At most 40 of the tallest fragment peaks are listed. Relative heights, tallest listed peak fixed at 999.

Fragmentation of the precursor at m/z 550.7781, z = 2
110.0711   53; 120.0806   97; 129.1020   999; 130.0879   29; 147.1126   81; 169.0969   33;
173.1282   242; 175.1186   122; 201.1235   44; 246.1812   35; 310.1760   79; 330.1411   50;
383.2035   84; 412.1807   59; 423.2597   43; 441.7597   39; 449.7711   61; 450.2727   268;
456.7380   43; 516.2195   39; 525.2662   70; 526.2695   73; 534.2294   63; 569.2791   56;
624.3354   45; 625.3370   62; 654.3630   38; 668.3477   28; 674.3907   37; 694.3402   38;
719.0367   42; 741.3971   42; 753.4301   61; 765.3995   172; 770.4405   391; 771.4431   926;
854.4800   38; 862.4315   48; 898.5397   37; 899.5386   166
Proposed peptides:
1. TSFPVHEQR	90%
Theoretical neutral mass: 1099.5411 Da
Intensity explained: 13%
Bond coverage: 5 of 8
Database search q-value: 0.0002
Protein match: GCN5-related N-acetyltransferase (Amuc_1271, B2URL1)
Residues: 28-36
Observed mass: 1099.542 Da
Matched peaks: imm H (110.0711), imm F (120.0806), y1 (175.1186), y6^2 (383.2035), y7^2 (456.7380), y4 (569.2791), y5 (668.3477), y6 (765.3995)

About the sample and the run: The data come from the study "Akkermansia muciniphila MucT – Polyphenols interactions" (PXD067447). The analysed material came from Akkermansia muciniphila ATCC BAA-835. The sample: strain: MucT (ATCC BAA-835); material: cells; medium: basal medium; treatment: vehicle control; time: 12 h. The proteins underwent trypsin digestion. How were the spectra acquired? On Orbitrap Exploris 480, using HCD.